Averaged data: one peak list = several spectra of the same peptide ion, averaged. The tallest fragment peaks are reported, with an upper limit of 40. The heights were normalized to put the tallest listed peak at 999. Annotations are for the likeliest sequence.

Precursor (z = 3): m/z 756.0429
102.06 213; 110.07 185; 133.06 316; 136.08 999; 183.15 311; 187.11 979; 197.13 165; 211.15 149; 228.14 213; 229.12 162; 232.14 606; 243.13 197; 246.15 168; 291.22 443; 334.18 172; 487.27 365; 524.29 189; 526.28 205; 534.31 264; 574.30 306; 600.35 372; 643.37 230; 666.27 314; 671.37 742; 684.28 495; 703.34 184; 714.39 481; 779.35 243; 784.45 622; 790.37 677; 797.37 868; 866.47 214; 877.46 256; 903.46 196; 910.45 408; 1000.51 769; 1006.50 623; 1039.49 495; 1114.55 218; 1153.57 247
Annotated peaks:
mz,ion
102.06,imm. E
136.08,imm. Y
183.15,PL-CO internal
211.15,PL internal
228.14,IN internal
232.14,y2
243.13,LE internal
574.30,y5
666.27,b4-H2O
684.28,b4
703.34,y6
779.35,b5-H2O
790.37,y7
797.37,b5
903.46,y8
910.45,b6
1000.51,y9
1039.49,b7
1114.55,y10
Hits: {"[iTRAQ4plex]-YDC[Carbamidomethyl]TLLEINPLSELNDGR": "secure, 99%"}
Mods: an iTRAQ 4-plex tag on the N-terminus and carbamidomethylation on C3
Molecular formula: C94[13C]3H156N25[15N]O34S
Calculated monoisotopic mass: 2265.1069 Da
Intensity explained: 52%
Bond coverage: 11 of 17
Residues the ladder does not order: Y1-T4, L14-D16, G17-R18

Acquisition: Taxonomy: Plasmodium falciparum. The fragments were produced by HCD.